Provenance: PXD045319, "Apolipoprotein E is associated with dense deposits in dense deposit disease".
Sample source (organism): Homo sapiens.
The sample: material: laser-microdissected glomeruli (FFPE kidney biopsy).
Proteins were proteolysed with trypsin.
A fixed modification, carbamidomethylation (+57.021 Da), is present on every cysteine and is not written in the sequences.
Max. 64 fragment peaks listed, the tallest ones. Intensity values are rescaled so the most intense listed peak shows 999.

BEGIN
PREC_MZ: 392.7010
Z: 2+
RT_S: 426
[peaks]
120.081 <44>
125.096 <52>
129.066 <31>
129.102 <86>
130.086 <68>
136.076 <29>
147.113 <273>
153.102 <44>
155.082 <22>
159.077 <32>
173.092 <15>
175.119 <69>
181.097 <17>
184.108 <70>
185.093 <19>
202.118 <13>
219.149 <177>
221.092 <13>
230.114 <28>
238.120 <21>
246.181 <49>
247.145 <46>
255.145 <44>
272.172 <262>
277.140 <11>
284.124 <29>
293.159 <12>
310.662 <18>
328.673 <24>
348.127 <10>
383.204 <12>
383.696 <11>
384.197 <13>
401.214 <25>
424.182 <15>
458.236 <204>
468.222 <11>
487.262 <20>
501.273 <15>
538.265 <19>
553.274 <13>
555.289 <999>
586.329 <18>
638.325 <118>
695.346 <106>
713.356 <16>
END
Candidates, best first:
#1 AGTPGEPR | very strong, 99%
Modified residues: none
Monoisotopic mass: 783.3875 Da
Explained intensity: 64%
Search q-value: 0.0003
Organism: Homo sapiens
Neutral mass: 783.387 Da
Residues whose order the peaks leave open: none
Peak identities: 129.066 = b2; 155.082 = int PG; 159.077 = int GT; 175.119 = y1; 202.118 = a3; 230.114 = b3; 255.145 = y2-NH3; 272.172 = y2; 284.124 = int PGE; 328.673 = y6++; 383.204 = y3-H2O; 383.696 = p-H2O++; 401.214 = y3; 458.236 = y4; 538.265 = y5-NH3; 555.289 = y5; 638.325 = y6-H2O; 695.346 = y7-H2O; 713.356 = y7